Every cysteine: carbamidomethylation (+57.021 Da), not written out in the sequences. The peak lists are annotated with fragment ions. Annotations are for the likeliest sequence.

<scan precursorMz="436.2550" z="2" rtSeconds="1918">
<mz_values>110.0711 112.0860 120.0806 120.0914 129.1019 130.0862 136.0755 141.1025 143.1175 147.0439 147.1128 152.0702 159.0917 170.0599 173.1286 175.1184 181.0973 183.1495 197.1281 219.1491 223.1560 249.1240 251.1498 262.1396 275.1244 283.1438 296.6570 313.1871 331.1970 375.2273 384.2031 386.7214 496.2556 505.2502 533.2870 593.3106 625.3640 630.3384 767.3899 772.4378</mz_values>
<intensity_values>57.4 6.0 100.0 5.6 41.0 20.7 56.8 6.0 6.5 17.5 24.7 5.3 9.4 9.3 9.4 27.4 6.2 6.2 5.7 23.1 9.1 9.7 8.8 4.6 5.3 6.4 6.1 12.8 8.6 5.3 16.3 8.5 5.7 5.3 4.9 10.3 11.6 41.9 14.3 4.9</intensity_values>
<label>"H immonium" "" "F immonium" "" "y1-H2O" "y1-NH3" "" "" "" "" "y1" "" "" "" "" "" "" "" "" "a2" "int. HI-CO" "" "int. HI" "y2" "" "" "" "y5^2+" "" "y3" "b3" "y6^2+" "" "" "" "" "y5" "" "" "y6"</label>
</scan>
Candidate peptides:
#1 VFHILDK (prob. 99%)
Mods: none
Formula: C42H66N10O10
Bonds covered: 6 of 6
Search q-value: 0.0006
Organism: Mus musculus
Order not shown by the fragments: none

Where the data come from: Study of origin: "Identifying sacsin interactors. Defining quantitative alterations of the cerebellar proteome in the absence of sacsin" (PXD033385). Species listed for the study: Homo sapiens and Mus musculus. Sample details: strain: C57BL/6; material: cerebellum; genotype: Sacs knockout; extract: whole tissue lysate (8 M urea); method: Orbitrap Exploris 480. The digestion used trypsin. The data were collected using HCD fragmentation.